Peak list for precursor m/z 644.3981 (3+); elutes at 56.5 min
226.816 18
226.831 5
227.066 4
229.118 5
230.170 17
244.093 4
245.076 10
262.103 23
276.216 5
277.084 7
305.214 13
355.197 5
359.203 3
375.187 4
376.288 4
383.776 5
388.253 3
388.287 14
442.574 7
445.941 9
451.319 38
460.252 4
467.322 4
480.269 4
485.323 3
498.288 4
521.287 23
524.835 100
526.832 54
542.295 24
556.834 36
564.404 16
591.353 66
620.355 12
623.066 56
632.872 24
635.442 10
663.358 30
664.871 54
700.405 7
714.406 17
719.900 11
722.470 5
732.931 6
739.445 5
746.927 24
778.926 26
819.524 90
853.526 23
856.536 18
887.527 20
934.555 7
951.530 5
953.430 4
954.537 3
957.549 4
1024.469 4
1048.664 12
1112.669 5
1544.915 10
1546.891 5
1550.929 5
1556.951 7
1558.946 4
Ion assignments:
m/z 451.319: y1
m/z 564.404: y2
m/z 635.442: y3
m/z 722.470: y4
m/z 819.524: y5
m/z 934.555: y6
m/z 1112.669: b4
m/z 556.834: b4^2
m/z 1048.664: b4-CH4SO
m/z 623.066: precursor-CH4SO^3
m/z 305.214: whole tag
Interpretation: (tmtpro)-M(ox)K(tmtpro)IDPSAIK(tmtpro) [99%]
Modified residues: a TMTpro tag on the N-terminus, oxidation on M1, a TMTpro tag on K2 and a TMTpro tag on K9 | Precursor mass error: -0.9 ppm | Matched intensity: 27% | Bonds covered: 6 of 8 | Source protein: Uncharacterized protein (Bd2212, Q6ML11) | Species: Bdellovibrio bacteriovorus
Probable second peptide in the scan: (tmtpro)-VRQEEHIELIASENYTSPR [z=4] - y3 359.203, y4 460.252, y8 953.430, y9 1024.469

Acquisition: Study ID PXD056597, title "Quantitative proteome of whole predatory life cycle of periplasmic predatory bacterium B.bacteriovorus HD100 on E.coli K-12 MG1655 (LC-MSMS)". The sample was sourced from Bdellovibrio bacteriovorus HD100. Conditions of this sample: strain: HD100 and K-12 MG1655; material: cell pellet; genotype: wild type; medium: Ca/HEPES buffer. Protein cleavage by trypsin. These spectra were measured on Orbitrap Fusion Lumos.